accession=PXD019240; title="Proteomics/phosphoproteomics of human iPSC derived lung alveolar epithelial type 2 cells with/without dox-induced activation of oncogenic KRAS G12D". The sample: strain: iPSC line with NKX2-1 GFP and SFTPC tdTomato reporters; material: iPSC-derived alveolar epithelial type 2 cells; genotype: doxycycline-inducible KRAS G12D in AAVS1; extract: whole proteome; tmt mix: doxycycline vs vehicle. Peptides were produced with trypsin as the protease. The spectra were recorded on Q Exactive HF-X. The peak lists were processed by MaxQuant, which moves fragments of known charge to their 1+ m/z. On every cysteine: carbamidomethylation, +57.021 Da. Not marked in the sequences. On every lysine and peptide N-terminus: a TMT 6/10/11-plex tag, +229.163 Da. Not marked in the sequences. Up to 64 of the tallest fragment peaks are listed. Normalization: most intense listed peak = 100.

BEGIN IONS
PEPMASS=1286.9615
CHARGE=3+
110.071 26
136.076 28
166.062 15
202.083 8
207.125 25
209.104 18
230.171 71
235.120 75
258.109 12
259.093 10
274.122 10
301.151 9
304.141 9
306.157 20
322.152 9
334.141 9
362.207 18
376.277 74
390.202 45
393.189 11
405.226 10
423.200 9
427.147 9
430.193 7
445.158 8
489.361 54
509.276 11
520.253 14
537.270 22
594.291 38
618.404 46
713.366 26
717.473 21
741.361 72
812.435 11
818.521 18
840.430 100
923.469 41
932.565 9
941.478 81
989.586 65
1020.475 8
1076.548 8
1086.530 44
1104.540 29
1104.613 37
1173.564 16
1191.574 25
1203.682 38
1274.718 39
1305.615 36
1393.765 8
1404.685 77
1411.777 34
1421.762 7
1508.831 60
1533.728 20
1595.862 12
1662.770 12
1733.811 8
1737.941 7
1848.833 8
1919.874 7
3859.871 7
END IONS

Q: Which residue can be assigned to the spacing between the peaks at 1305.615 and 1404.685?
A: Gap: 99.070 | Match: valine (V) | Residue mass: 99.068

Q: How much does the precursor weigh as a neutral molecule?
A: 3857.863 Da, found by subtracting 1.00728 from the m/z and multiplying the difference by 3.

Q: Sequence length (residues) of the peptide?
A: 32 residues.

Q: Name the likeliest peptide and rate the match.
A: CFGFVTYSNVEEADAAMAASPHAVDGNTVELK
Confidence in the match: 0.99

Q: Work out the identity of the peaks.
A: y(1) at 376.28 | y(2) at 489.36 | y(3) at 618.40 | y(4) at 717.47 | y(5) at 818.52 | y(6) at 932.57 | y(7) at 989.59 | y(8) at 1104.61 | y(9) at 1203.68 | y(10) at 1274.72 | y(11) at 1411.78 | y(12) at 1508.83 | y(13) at 1595.86 | y(15) at 1737.94 | b(1) at 390.20 | b(2) at 537.27 | b(3) at 594.29 | b(4) at 741.36 | b(5) at 840.43 | b(6) at 941.48 | b(7) at 1104.54 | b(8) at 1191.57 | b(9) at 1305.62 | b(10) at 1404.69 | b(11) at 1533.73 | b(12) at 1662.77 | b(13) at 1733.81 | b(14) at 1848.83 | b(15) at 1919.87 | y(11)-H2O at 1393.77 | b(6)-H2O at 923.47 | b(7)-H2O at 1086.53 | b(8)-H2O at 1173.56 | a(1) at 362.21 | a(2) at 509.28 | a(4) at 713.37 | a(5) at 812.44 | a(7) at 1076.55 | internal SN at 202.08 | internal PH-CO at 207.13 | internal HA at 209.10 | internal PH at 235.12 | internal ADA at 258.11 | internal EE at 259.09 | internal AAM at 274.12 | internal SNV at 301.15 | internal SPH-H2O at 304.14 | internal PHA at 306.16 | internal SPH at 322.15 | internal ASPH at 393.19 | internal PHAV at 405.23 | internal HAVD at 423.20 | internal SNVE at 430.19 | internal EEAD at 445.16 | internal PHAVD at 520.25 | imm(H) at 110.07 | imm(Y) at 136.08 | tag ion at 230.17

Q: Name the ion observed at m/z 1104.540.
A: Peak m/z 1104.540 -> b(7): the first 7 residues (CFGFVTY), charge 1+.

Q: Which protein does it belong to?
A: Heterogeneous nuclear ribonucleoprotein A0 (HNRNPA0, Q13151), residues 49 to 80.

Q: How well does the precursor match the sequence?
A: Theory gives m/z 1286.9622; the error is then -0.5 ppm.

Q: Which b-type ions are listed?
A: b1, b2, b3, b4, b5, b6, b7, b8, b9, b10, b11, b12, b13, b14 and b15.